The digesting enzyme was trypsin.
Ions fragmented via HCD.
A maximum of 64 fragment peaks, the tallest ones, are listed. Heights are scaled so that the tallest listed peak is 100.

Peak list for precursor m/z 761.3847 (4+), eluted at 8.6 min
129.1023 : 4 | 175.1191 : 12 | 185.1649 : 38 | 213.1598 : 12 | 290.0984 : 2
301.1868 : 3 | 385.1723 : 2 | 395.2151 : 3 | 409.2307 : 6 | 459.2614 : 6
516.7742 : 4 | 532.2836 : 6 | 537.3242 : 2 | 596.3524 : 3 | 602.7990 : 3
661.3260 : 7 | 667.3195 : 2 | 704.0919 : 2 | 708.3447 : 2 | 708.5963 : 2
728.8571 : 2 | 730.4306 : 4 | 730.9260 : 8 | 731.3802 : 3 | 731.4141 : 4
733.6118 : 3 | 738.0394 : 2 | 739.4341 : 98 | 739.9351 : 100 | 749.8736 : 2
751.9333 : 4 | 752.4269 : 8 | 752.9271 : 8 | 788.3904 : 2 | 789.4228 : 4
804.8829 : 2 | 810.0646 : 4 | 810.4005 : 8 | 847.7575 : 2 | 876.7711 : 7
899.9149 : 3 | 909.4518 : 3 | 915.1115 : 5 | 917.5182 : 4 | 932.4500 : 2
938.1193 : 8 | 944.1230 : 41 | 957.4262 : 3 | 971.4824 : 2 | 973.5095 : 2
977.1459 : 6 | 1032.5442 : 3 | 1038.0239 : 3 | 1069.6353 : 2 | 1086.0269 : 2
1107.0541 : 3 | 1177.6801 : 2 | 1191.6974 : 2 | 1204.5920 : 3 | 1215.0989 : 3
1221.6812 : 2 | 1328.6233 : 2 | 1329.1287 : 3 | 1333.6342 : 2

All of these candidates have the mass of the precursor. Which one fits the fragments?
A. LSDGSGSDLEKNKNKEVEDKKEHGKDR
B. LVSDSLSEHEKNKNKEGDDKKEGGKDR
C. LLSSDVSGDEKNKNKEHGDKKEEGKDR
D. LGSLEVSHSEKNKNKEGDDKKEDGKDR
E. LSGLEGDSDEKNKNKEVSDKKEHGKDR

(B)

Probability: 99%
Annotated peaks: y1+ at 175.12; a2+ at 185.16; b2+ at 213.16; internal SDS at 290.10; y7++ at 395.22; y8++ at 459.26; y9++ at 516.77; y5+ at 532.28; y11++ at 602.80; y6+ at 661.33; y12++ at 667.32; y25++++ at 708.34; y25++++ 13C at 708.60; y19+++ at 738.04; y14++ at 788.39; y7+ at 789.42; y21+++ at 810.06; y21+++ 13C at 810.40; y22+++ at 847.76; y23+++ at 876.77; y16++ at 909.45; y24+++ at 915.11; y8+ at 917.52; y25+++ at 944.12; y17++ at 973.51; y26+++ at 977.15; y9+ at 1032.54; y18++ at 1038.02; y11+ at 1204.59; y12+ at 1333.63